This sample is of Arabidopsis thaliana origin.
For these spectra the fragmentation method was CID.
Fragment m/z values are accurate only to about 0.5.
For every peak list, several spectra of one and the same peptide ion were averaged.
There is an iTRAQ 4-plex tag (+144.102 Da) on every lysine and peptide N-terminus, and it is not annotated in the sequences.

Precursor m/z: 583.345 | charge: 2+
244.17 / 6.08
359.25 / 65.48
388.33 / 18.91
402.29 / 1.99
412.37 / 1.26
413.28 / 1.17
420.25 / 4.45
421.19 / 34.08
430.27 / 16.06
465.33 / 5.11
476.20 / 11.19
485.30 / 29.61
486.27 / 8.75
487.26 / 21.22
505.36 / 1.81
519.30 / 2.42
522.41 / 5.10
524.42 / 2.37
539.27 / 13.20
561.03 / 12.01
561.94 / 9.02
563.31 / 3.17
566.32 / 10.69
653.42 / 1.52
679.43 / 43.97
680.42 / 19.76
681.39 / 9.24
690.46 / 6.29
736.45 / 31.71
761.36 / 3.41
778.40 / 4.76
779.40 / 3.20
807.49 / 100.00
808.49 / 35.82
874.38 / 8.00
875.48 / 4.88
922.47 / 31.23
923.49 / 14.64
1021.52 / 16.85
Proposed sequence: VN[+0.9840]AGPPPPK
Conf.: 99%
Next best: none
Modifications: deamidation on N2
Matched intensity: 77%
Cleavages seen: 7 of 8
Order taken from the database: none
Matched peaks: 244.17 (b1) | 359.25 (b2) | 388.33 (y2) | 402.29 (a3) | 430.27 (b3) | 485.30 (y3) | 486.27 (y3 M+1) | 487.26 (b4) | 566.32 (b5-H2O) | 679.43 (y5) | 680.42 (y5 M+1) | 681.39 (b6) | 736.45 (y6) | 761.36 (b7-NH3) | 778.40 (b7) | 807.49 (y7) | 808.49 (y7 M+1) | 875.48 (b8) | 922.47 (y8) | 923.49 (y8 M+1)